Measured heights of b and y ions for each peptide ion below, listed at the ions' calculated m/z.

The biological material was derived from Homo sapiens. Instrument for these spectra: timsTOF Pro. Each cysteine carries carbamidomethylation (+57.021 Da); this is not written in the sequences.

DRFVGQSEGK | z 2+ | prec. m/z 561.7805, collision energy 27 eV
* 420.209	963 <y4>
* 518.272	551 <b4>
* 575.294	596 <b5>
* 703.352	463 <b6>
* 790.384	1000 <b7>
* 919.427	353 <b8>
* 976.448	485 <b9>

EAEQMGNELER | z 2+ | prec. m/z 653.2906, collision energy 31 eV
* 304.162	537 <y2>
* 417.246	776 <y3>
* 458.188	425 <b4>
* 546.288	612 <y4>
* 589.229	627 <b5>
* 660.331	843 <y5>
* 717.353	1000 <y6>
* 848.393	672 <y7>
* 889.336	507 <b8>
* 1105.494	261 <y9>

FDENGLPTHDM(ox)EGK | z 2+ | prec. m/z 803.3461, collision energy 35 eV
* 392.145	1000 <b3>
* 480.212	373 <y4>
* 506.188	773 <b4>
* 563.210	400 <b5>
* 595.239	909 <y5>
* 676.294	164 <b6>
* 732.298	227 <y6>
* 833.346	845 <y7>
* 874.394	427 <b8>
* 930.399	646 <y8>
* 1043.483	655 <y9>
* 1100.504	809 <y10>
* 1126.480	191 <b10>

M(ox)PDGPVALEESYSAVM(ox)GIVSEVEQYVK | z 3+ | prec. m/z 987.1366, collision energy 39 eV
* 666.346	1000 <y5>
* 926.429	344 <b9>
* 981.489	782 <y8>
* 1055.471	1000 <b10>

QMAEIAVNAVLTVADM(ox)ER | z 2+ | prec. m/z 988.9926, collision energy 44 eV
* 331.143	1000 <b3>
* 460.186	360 <b4>
* 566.224	355 <y4>
* 573.270	349 <b5>
* 637.261	188 <y5>
* 644.307	360 <b6>
* 736.329	511 <y6>
* 743.376	548 <b7>
* 837.377	355 <y7>
* 857.419	436 <b8>
* 928.456	371 <b9>
* 950.461	489 <y8>
* 1027.524	247 <b10>
* 1333.678	468 <y12>
* 1517.799	59 <y14>

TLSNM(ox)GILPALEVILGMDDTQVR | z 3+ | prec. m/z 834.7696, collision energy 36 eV
* 503.294	653 <y4>
* 563.249	516 <b5>
* 620.271	307 <b6>
* 733.348	1000 <y6>
* 846.439	379 <b8>
* 864.388	678 <y7>
* 921.409	597 <y8>
* 1014.529	516 <b10>

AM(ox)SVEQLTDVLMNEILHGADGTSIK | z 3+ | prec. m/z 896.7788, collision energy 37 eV
* 662.281	87 <b6>
* 748.384	548 <y8>
* 775.365	1000 <b7>
* 876.413	471 <b8>
* 1090.509	279 <b10>
* 1235.628	721 <y23(2+)>

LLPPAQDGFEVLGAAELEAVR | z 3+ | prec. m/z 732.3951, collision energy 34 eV
* 227.175	910 <b2>
* 324.228	157 <b3>
* 345.224	803 <y3>
* 394.219	327 <y7(2+)>
* 421.281	417 <b4>
* 474.267	142 <y4>
* 514.790	244 <y10(2+)>
* 587.351	527 <y5>
* 620.377	461 <b6>
* 716.394	79 <y6>
* 735.404	39 <b7>
* 787.431	94 <y7>
* 788.404	311 <y15(2+)>
* 792.425	126 <b8>
* 858.468	350 <y8>
* 915.489	1000 <y9>
* 939.493	102 <b9>
* 985.005	181 <y19(2+)>
* 1028.573	35 <y10>
* 1041.547	75 <y20(2+)>
* 1068.536	350 <b10>
* 1127.642	209 <y11>
* 1167.604	307 <b11>

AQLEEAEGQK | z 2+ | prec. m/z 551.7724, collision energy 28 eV
* 313.187	919 <b3>
* 461.235	1000 <y4>
* 661.315	585 <y6>
* 771.352	802 <b7>
* 790.358	685 <y7>
* 828.373	648 <b8>
* 903.442	559 <y8>
* 956.432	901 <b9>

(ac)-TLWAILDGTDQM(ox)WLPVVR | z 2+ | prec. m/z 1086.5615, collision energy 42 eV
* 274.187	640 <y2>
* 470.309	1000 <y4>
* 769.472	478 <y6>
* 916.507	382 <y7>
* 1159.593	625 <y9>

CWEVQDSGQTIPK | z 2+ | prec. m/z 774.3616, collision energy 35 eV
* 244.166	1000 <y2>
* 347.117	234 <b2>
* 357.250	431 <y3>
* 458.297	257 <y4>
* 476.160	513 <b3>
* 575.228	427 <b4>
* 643.377	457 <y6>
* 703.287	346 <b5>
* 730.409	427 <y7>
* 818.314	86 <b6>
* 845.436	279 <y8>
* 973.495	617 <y9>
* 1072.563	245 <y10>
* 1090.426	67 <b9>
* 1201.606	383 <y11>
* 1304.558	160 <b11>

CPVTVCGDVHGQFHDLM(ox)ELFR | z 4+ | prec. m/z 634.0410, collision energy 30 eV
* 258.091	684 <b2>
* 357.159	1000 <b3>
* 412.720	658 <y6(2+)>
* 435.271	928 <y3>
* 458.207	276 <b4>
* 557.275	585 <b5>
* 563.244	835 <b10(2+)>
* 564.314	822 <y4>
* 612.298	526 <y9(2+)>
* 704.838	842 <y11(2+)>
* 711.349	513 <y5>
* 717.306	204 <b6>
* 729.319	474 <b13(2+)>
* 773.367	816 <y12(2+)>
* 774.327	349 <b7>
* 824.433	342 <y6>
* 889.354	737 <b8>
* 908.925	638 <y15(2+)>
* 939.460	454 <y7>
* 988.423	204 <b9>
* 988.941	474 <y16(2+)>
* 1038.475	434 <y17(2+)>

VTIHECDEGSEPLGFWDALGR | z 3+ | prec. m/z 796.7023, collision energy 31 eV
* 432.722	332 <y7(2+)>
* 517.775	605 <y9(2+)>
* 521.219	1000 <b9(2+)>
* 531.289	384 <y5>
* 566.301	890 <y10(2+)>
* 580.309	184 <b5>
* 629.256	853 <b11(2+)>
* 630.822	863 <y11(2+)>
* 677.783	526 <b12(2+)>
* 717.368	484 <y6>
* 734.325	495 <b13(2+)>
* 740.340	268 <b6>
* 762.835	526 <b14(2+)>
* 836.370	242 <b15(2+)>
* 855.367	226 <b7>
* 864.436	421 <y7>
* 921.458	516 <y8>
* 929.409	426 <b16(2+)>
* 984.409	311 <b8>
* 986.923	321 <b17(2+)>
* 1034.542	253 <y9>
* 1078.983	200 <b19(2+)>
* 1128.463	300 <b10>
* 1131.595	47 <y10>
* 1257.505	179 <b11>